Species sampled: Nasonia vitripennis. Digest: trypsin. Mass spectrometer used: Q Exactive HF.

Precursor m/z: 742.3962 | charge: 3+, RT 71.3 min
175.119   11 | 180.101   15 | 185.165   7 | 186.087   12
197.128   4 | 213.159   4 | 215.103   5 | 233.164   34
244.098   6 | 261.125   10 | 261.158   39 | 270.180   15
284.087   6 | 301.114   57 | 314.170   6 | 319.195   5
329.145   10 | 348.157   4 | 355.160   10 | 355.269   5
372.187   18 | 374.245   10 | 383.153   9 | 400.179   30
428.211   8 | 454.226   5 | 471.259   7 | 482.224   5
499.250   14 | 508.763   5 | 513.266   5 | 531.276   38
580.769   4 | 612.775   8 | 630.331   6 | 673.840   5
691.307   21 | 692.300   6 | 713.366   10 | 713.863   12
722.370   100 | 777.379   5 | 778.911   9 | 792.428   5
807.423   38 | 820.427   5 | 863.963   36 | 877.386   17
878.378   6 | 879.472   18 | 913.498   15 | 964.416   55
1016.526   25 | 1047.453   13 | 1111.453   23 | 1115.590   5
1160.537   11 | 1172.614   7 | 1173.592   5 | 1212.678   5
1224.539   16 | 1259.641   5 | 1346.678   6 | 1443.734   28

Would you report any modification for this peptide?
Modifications to report: none.

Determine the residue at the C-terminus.
Arginine, written R.

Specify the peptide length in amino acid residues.
Peptide length = 22 residues.

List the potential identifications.
ANDVVIGLPSSGVHSNGFSLVR (confidence 99%)

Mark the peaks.
175.119 [y1], 792.428 [y7], 879.472 [y8], 1016.526 [y9], 508.763 [y9²⁺], 1115.590 [y10], 1172.614 [y11], 1259.641 [y12], 630.331 [y12²⁺], 1346.678 [y13], 673.840 [y13²⁺], 1443.734 [y14], 722.370 [y14²⁺], 778.911 [y15²⁺], 807.423 [y16²⁺], 863.963 [y17²⁺], 913.498 [y18²⁺], 186.087 [b2], 301.114 [b3], 400.179 [b4], 499.250 [b5], 713.366 [y14-H2O²⁺], 713.863 [y14-NH3²⁺], 284.087 [b3-NH3], 383.153 [b4-NH3], 482.224 [b5-NH3], 372.187 [a4], 471.259 [a5], 185.165 [int. VI-CO], 213.159 [int. VI], 215.103 [int. DV], 270.180 [int. VIG], 314.170 [int. DVV], 329.145 [int. NDV], 428.211 [int. NDVV]
Further peaks fit a co-eluting peptide: LFLM(ox)SWC(cam)PDTAK, charge 2, m/z 742.85; its peaks: 261.158 [b2], 319.195 [y3], 374.245 [b3], 531.276 [y5], 691.307 [y6], 877.386 [y7], 964.416 [y8], 1111.453 [y9], 1224.539 [y10]